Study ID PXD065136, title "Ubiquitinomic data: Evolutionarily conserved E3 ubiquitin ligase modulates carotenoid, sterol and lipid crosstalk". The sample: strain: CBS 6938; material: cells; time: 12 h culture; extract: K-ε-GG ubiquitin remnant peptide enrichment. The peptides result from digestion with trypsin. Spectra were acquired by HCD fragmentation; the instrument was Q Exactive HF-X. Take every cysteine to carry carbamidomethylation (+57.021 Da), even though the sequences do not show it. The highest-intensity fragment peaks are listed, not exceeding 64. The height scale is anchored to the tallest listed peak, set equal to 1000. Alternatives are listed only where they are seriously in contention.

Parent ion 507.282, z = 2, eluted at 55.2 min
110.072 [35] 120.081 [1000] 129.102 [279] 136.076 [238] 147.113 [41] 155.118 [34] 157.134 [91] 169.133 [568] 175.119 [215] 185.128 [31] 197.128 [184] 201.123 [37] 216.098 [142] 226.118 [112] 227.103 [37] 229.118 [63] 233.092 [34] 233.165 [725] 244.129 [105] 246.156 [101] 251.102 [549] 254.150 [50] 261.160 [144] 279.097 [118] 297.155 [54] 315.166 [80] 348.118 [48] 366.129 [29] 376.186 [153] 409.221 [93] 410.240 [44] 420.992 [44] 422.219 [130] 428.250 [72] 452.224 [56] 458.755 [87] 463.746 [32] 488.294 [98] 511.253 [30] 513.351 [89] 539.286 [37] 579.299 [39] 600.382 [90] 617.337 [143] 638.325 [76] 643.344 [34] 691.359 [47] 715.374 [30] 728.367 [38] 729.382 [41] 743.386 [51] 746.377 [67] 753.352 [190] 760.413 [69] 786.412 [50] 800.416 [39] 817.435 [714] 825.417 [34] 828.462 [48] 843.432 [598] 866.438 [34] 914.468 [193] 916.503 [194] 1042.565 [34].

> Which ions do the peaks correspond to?
169.133 (a2), 175.119 (y1), 197.128 (b2), 254.150 (b3), 409.221 (y7(2+)), 458.755 (y8(2+)), 513.351 (y4), 600.382 (y5), 743.386 (y6-NH3), 760.413 (y6), 817.435 (y7), 916.503 (y8)

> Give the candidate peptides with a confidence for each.
* PVGCSPLKR - confident